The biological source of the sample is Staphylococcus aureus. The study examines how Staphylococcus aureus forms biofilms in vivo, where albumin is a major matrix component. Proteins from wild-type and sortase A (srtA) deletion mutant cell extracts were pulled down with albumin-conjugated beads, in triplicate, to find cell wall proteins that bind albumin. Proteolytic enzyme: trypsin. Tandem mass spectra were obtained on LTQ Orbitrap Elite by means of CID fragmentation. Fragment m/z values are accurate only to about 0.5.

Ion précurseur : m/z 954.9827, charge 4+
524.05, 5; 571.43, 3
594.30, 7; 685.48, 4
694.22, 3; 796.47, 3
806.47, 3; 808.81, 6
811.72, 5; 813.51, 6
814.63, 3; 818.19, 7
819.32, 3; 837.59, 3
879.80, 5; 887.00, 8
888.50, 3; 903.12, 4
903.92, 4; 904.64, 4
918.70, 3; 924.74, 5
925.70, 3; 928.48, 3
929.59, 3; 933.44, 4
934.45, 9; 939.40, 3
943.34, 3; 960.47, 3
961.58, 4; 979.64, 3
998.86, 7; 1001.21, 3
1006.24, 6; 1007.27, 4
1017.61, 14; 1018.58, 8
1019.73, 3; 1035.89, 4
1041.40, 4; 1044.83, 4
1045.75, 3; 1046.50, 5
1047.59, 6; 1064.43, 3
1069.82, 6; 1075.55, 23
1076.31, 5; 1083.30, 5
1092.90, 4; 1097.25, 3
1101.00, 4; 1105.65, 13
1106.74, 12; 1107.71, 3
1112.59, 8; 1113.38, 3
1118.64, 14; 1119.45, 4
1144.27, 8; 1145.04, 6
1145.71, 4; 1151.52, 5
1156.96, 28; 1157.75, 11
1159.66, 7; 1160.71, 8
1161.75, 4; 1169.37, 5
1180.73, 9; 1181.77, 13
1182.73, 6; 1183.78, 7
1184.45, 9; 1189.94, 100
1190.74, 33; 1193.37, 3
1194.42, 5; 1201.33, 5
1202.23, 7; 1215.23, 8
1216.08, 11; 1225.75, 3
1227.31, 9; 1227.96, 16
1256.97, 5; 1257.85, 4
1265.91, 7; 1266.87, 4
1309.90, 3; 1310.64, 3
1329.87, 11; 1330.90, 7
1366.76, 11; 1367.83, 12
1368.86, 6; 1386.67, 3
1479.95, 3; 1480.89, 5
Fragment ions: {"y5": 571.43, "b5": 594.30, "y6": 685.48, "y7": 813.51, "y7+i": 814.63, "b8": 933.44, "y9": 1017.61, "y9+i": 1018.58, "b9": 1046.50, "y27(3+)": 1075.55, "b18(2+)": 1105.65, "y28(3+)": 1118.64, "b29(3+) or y19(2+)": 1144.27, "y29(3+)": 1156.96, "b10": 1159.66, "y10": 1180.73, "y30(3+)": 1189.94, "b31(3+)": 1215.23, "y31(3+)": 1227.31, "y22(2+)": 1329.87, "y12": 1366.76, "y12+i": 1367.83, "y13": 1479.95}
Possible sequences: {"HLVDEPQNLIKQNC[Carbamidomethyl]DQ[Deamidated]FEKLGEYGFQNALIVR": "doubtful", "HLVDEPQNLIKQN[Deamidated]C[Carbamidomethyl]DQFEKLGEYGFQNALIVR": "doubtful", "HLVDEPQNLIKQ[Deamidated]NC[Carbamidomethyl]DQFEKLGEYGFQNALIVR": "doubtful", "HLVDEPQNLIKQNC[Carbamidomethyl]DQFEKLGEYGFQ[Deamidated]NALIVR": "doubtful"}
Positional isomers that this scan does not fully resolve.
Measured neutral mass: 3815.902 Da